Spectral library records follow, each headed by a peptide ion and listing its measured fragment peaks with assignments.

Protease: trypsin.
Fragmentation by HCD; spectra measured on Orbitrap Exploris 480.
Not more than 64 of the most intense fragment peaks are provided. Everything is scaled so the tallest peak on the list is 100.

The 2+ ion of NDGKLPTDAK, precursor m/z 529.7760
101.071	10	?
110.071	8	?
120.081	7	?
129.102	66	y1-H2O
130.086	20	y1-NH3
146.060	25	?
147.113	45	y1
158.092	7	?
175.087	7	?
175.119	27	?
183.055	10	?
184.071	6	?
185.164	6	?
186.124	21	?
200.139	13	y2-H2O
201.066	16	?
202.083	13	a2
203.118	13	?
213.160	18	?
218.150	100	y2
230.077	27	b2
230.113	13	?
232.140	24	?
243.108	6	?
262.119	6	?
267.116	19	?
269.113	7	?
287.098	8	b3
308.067	7	?
312.228	12	?
317.218	27	?
333.177	17	y3
347.168	8	?
383.264	6	?
385.171	6	int(PTDA)
398.166	12	b4-NH3
415.194	10	b4
415.242	14	y8²⁺
430.143	6	?
461.210	23	?
472.756	14	y9²⁺
495.267	10	?
497.229	22	?
510.266	10	b5-H2O
512.295	50	?
513.277	33	?
519.241	7	?
520.771	7	precursor-H2O²⁺
521.267	22	precursor-NH3²⁺
617.336	7	?
621.240	41	?
633.283	12	?
634.286	12	?
644.361	54	y6
744.321	9	?
745.321	12	?
746.320	13	?
762.343	9	?
772.457	8	y7
829.477	26	y8
839.309	11	?
841.403	14	b8
910.417	9	?
920.400	8	?
How sure: very high

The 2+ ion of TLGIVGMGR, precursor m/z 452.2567
101.071	7	?
102.055	5	?
110.071	16	?
120.081	44	?
123.080	4	?
129.102	21	?
130.065	5	?
130.086	4	?
136.076	71	?
143.118	10	?
147.044	4	?
147.113	9	?
157.134	6	?
159.092	7	?
173.128	4	?
175.119	14	y1
183.113	4	?
185.165	4	?
187.144	91	a2
193.097	5	?
201.123	7	?
203.102	6	?
204.134	4	?
211.144	4	?
215.139	23	b2
221.092	5	?
226.155	5	?
231.098	4	?
232.140	5	y2
233.165	22	?
244.165	29	a3
252.109	3	?
272.160	23	b3
275.171	5	?
336.119	11	?
357.249	7	?
359.240	4	?
383.191	4	?
390.198	4	?
420.202	20	y4
432.738	5	?
441.743	9	?
454.302	14	?
488.282	6	?
489.267	4	?
498.764	5	?
519.271	40	y5
530.780	4	?
539.786	6	?
548.296	10	?
567.387	7	?
587.352	5	?
610.329	4	?
618.308	6	?
624.314	4	?
632.355	6	y6
658.389	9	?
674.328	7	?
682.413	5	?
689.376	100	y7
739.435	21	?
745.420	17	?
784.430	7	?
882.483	4	?
How sure: very high

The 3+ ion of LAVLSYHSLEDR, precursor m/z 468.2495
101.060	12	?
104.053	9	?
109.065	8	?
110.071	32	imm H
113.060	9	?
120.081	78	?
123.080	10	?
129.102	12	?
136.076	35	imm Y
143.118	18	?
147.113	13	?
157.134	42	a2
159.092	13	?
171.113	21	?
175.119	35	y1
183.113	17	?
185.128	31	b2
185.165	13	?
200.139	8	?
201.124	7	?
211.108	14	?
212.102	8	?
213.160	8	?
228.134	44	?
232.140	8	?
243.109	12	?
244.166	9	?
283.176	12	?
284.197	7	b3
301.652	11	?
303.214	8	?
311.171	9	?
333.188	17	?
369.224	12	?
374.149	8	?
378.685	24	y6²⁺
446.272	50	?
459.245	11	?
503.293	10	?
503.733	26	y8²⁺
522.316	11	?
539.292	16	?
560.275	33	y9²⁺
561.299	40	?
602.297	41	?
609.809	21	y10²⁺
618.321	19	?
619.305	30	y5
627.358	34	?
645.329	12	y11²⁺
645.824	21	?
646.315	11	?
658.367	8	?
680.374	7	?
686.363	32	?
708.366	100	?
756.362	20	y6
804.400	55	?
805.391	31	?
822.410	63	?
917.484	21	?
919.424	9	y7
1006.459	23	y8
1119.548	8	y9
How sure: very high